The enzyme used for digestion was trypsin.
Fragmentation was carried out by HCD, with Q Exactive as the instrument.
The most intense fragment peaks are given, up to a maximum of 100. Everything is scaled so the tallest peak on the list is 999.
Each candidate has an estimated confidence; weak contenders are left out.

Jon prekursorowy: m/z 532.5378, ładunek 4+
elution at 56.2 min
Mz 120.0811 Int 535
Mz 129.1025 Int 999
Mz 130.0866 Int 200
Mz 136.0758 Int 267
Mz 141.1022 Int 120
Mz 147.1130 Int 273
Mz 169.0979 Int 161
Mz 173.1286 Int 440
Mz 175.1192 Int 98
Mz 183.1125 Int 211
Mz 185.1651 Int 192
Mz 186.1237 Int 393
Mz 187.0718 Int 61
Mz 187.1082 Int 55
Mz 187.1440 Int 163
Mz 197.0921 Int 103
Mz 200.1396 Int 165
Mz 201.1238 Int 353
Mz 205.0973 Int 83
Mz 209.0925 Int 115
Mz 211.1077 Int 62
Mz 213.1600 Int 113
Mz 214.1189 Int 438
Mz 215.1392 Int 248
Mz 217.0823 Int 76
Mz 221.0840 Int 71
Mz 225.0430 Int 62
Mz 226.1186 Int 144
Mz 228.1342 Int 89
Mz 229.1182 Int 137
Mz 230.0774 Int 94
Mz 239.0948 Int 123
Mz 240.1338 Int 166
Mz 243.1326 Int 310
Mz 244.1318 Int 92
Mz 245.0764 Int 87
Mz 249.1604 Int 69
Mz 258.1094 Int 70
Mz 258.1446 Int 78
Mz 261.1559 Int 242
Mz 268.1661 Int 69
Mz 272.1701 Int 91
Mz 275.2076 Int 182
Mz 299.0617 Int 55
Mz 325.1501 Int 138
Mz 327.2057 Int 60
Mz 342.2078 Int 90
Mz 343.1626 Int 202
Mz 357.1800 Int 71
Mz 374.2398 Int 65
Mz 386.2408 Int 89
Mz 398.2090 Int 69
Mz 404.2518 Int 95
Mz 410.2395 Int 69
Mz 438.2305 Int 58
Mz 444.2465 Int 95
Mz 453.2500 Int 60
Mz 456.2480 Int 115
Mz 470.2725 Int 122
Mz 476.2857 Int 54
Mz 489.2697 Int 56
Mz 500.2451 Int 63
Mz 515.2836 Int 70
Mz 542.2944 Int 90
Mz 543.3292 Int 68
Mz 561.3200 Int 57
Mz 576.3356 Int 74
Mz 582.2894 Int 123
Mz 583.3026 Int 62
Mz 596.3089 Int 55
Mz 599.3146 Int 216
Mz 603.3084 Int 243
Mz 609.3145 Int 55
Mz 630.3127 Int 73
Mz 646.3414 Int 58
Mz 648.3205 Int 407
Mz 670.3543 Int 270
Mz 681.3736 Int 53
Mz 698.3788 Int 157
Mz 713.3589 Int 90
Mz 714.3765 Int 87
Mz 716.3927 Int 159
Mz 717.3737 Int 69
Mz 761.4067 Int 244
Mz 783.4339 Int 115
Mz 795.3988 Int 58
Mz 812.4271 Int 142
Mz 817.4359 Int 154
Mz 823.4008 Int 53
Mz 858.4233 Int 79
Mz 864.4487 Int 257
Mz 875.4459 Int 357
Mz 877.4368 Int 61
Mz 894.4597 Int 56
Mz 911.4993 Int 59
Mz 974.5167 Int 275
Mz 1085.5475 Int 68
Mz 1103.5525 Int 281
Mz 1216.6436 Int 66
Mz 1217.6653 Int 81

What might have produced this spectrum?
VNKQEVNVIEVNIDEEKK, probability 99%

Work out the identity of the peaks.
147.11: y1 | 275.21: y2 | 404.25: y3 | 648.32: y5 | 761.41: y6 | 875.45: y7 | 438.23: y7 2+ | 974.52: y8 | 1103.55: y9 | 1216.64: y10 | 214.12: b2 | 470.27: b4 | 599.31: b5 | 698.38: b6 | 812.43: b7 | 911.50: b8 | 456.25: b8 2+ | 129.10: y1-H2O | 130.09: y1-NH3 | 386.24: y3-H2O | 515.28: y4-H2O | 258.14: y4-H2O 2+ | 630.31: y5-H2O | 858.42: y7-NH3 | 1085.55: y9-H2O | 197.09: b2-NH3 | 453.25: b4-NH3 | 582.29: b5-NH3 | 795.40: b7-NH3 | 398.21: b7-NH3 2+ | 894.46: b8-NH3 | 186.12: a2 | 325.15: int. EVN-H2O | 327.21: int. NVI | 343.16: int. EVN | 357.18: int. QEV | 500.25: int. NKQE